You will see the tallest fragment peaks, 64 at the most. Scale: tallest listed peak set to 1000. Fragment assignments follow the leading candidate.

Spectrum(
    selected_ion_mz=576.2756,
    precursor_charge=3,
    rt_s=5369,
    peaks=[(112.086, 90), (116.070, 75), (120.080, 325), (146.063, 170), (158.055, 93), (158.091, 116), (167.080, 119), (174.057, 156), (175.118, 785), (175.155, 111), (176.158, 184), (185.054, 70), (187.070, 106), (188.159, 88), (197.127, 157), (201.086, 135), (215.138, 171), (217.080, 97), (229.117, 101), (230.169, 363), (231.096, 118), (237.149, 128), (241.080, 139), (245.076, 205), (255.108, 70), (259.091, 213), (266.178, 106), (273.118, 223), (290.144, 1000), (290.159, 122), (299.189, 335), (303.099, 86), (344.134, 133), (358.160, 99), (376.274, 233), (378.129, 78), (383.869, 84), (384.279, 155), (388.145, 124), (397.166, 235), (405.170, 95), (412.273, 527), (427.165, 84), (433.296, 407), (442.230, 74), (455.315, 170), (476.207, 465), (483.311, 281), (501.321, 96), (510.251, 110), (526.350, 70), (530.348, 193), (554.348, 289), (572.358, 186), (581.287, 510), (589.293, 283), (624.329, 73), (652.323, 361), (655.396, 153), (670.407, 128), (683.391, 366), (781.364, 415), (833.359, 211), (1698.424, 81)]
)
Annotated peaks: {"112.086": "immonium R-NH3", "158.091": "y1-NH3", "175.118": "y1", "187.070": "int(AD)", "201.086": "int(AE)", "217.080": "int(DE-CO)", "229.117": "int(LD)", "230.169": "whole tag", "245.076": "int(DE)", "273.118": "y2-NH3", "290.144": "y2", "358.160": "int(ELD)", "388.145": "y3-NH3", "397.166": "b1", "405.170": "y3", "412.273": "b2-H3PO4", "476.207": "y4", "483.311": "b3-H3PO4", "510.251": "b2", "554.348": "b4-H3PO4", "581.287": "b3", "589.293": "y5", "624.329": "a4", "652.323": "b4", "683.391": "b5-H3PO4", "781.364": "b5", "833.359": "y7"}
Candidates:
* (tmt)-S(ph)IAAELDELADDR: 99%
Modified residues: a TMT 6/10/11-plex tag on the N-terminus and phosphorylation on S1
Molecular formula: C66[13C]4H117N17[15N]O30P
Intensity explained: 59%
Cleavages seen: 11 of 12
Species: Homo sapiens

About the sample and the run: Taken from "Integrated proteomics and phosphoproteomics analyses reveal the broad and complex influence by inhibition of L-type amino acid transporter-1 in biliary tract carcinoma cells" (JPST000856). The sample under study is from Homo sapiens. Experimental condition: strain: KKU-213; material: biliary tract cancer cells; extract: IMAC phosphopeptide enrichment. Enzyme: trypsin. Mass spectrometer: Q Exactive.